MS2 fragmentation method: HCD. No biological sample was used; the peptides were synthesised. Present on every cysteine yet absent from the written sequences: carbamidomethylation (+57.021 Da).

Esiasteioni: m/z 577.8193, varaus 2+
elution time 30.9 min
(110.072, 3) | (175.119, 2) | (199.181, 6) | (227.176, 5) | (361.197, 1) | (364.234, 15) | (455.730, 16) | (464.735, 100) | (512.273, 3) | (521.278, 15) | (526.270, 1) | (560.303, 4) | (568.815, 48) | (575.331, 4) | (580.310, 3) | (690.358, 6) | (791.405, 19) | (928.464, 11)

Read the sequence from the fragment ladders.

The precursor at m/z 577.8193 with charge 2+ has a neutral mass of 1153.624 Da.

y series, read from the C-terminus, beginning at water plus a proton (19.018):
y1 175.119: +156.101 = R
y2 361.197: +186.078 = W
y4 575.331: +214.134 = possibly L/I + T (order not shown)
y5 690.358: +115.027 = D
y6 791.405: +101.047 = T
y7 928.464: +137.059 = H
Delta (MH+ - last y): 226.17 = maybe L/I + L/I

From the N-terminus, the b series, with one proton (1.007) as its origin:
b2 227.176: +226.169 = maybe L/I + L/I
b3 364.234: +137.058 = H
b5 580.310: +216.076 = possibly D + T, or E + S (order not shown)

The steps fix {226.169}HTD{214.134}WR, where a mass stands for residues that they leave open.

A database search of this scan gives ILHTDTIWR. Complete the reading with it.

IL weighs 226.168, for the gap of 226.169.
TI weighs 214.132, for the gap of 214.134.
Peptide mass: 1153.624 Da (calculated).

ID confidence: 99%
Peak labels: {"464.735": "y7²⁺", "568.815": "precursor-H2O²⁺", "791.405": "y6", "455.730": "y7-H2O²⁺", "521.278": "y8²⁺", "364.234": "b3", "928.464": "y7", "199.181": "a2", "690.358": "y5", "227.176": "b2", "575.331": "y4", "512.273": "y8-H2O²⁺", "110.072": "Imm-H", "580.310": "b5", "175.119": "y1", "361.197": "y2"}